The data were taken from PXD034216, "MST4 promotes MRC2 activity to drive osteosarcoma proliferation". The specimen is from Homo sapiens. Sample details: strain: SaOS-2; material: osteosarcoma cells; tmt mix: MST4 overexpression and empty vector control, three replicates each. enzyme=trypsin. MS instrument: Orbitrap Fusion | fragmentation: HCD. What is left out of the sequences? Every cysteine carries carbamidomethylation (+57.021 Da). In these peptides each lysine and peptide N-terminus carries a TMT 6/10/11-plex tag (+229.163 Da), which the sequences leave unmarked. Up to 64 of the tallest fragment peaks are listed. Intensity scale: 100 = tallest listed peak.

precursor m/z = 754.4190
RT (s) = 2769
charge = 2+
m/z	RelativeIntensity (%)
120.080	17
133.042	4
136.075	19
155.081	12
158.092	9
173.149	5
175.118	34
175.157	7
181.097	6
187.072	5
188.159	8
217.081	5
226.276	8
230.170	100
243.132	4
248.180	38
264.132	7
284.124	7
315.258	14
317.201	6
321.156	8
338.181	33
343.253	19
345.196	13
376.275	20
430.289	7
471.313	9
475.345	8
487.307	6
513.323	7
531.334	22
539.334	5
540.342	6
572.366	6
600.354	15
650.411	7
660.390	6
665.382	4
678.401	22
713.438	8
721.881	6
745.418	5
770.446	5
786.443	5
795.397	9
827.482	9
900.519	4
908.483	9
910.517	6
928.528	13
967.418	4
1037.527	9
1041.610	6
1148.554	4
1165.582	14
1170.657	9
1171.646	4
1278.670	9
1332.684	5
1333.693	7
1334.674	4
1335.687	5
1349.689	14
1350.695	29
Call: LQELGGTLEYR
Estimated confidence: 0.99
Other possibilities: none
PTMs: only the fixed ones; Molecular formula: C64[13C]4H111N16[15N]O21; Monoisotopic mass: 1506.8245 Da; Explained intensity: 49%; Backbone bonds with an ion: 9 of 10; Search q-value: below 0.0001; Protein: Thiamine-triphosphatase (THTPA, Q9BU02); Protein positions: 22-32; Order not fixed by the main ion series: none
Explained peaks:
y1 +R 175.12
y2 +Y 338.18
y7 795.40
y8 +L 908.48
y9 +E 1037.53
y10 +Q 1165.58
b1 +L 343.25
b2 +Q 471.31
b3 +E 600.35
b4 +L 713.44
b6 +GG 827.48
b7 +T 928.53
b8 +L 1041.61
b9 +E 1170.66
y1-NH3 158.09
y2-NH3 321.16
y10-NH3 1148.55
b7-H2O 910.52
a1 315.26
precursor-H2O++ 745.42
imm Y 136.08
tag ion 230.17